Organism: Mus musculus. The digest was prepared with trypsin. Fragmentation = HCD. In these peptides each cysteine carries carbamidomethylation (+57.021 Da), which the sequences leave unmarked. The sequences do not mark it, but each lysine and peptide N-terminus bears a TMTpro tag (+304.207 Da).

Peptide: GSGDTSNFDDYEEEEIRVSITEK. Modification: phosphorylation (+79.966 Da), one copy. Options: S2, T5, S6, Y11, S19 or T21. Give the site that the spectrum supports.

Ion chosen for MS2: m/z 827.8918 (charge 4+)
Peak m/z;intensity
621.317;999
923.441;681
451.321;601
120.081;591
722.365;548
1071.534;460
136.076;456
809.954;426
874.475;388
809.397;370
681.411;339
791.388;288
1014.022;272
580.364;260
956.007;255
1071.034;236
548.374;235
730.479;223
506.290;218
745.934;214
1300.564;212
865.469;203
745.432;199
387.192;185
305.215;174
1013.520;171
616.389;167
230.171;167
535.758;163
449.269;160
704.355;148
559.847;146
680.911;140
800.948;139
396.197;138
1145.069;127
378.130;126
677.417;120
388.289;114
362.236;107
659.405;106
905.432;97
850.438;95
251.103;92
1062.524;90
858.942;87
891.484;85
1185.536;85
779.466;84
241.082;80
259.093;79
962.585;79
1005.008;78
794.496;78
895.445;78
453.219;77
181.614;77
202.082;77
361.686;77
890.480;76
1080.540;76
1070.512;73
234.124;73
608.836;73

Site: S19. Peptide: GSGDTSNFDDYEEEEIRVS[Phospho]ITEK. Placement on S19 fits y3 at 681.411 and y4 at 794.496; placement on T21 does not. The modification must be on S19, not on Y11, to fit y7^2+ at 608.836 and y11^2+ at 858.942. Judged by b6 at 809.397, b7 at 923.441 and b10 at 1300.564, the fit is to S19 and not to S6.

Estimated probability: 0.99
Annotated peaks: imm F = 120.08, imm Y = 136.08, internal SN = 202.08, internal EE-18 = 241.08, internal EE = 259.09, whole tag = 305.22, b1 = 362.24, internal FDD = 378.13, b2 = 449.27, y1 = 451.32, b3 = 506.29, y7-98^2+ = 559.85, y2 = 580.36, y7^2+ = 608.84, y8-98^2+ = 616.39, b4 = 621.32, y9-98^2+ = 680.91, y3 = 681.41, b5-18 = 704.36, b5 = 722.37, y10-98^2+ = 745.43, y10-98^2+ isotope = 745.93, b6-18 = 791.39, y4 = 794.50, b6 = 809.40, y11-98^2+ = 809.95, y11^2+ = 858.94, y12-98^2+ = 874.48, a7 = 895.45, b7-18 = 905.43, b7 = 923.44, y13-98^2+ = 956.01, y6-98 = 962.59, y14-98^2+ = 1013.52, y14-98^2+ isotope = 1014.02, b8 = 1070.51, y15-98^2+ = 1071.03, y15-98^2+ isotope = 1071.53, b9 = 1185.54, b10 = 1300.56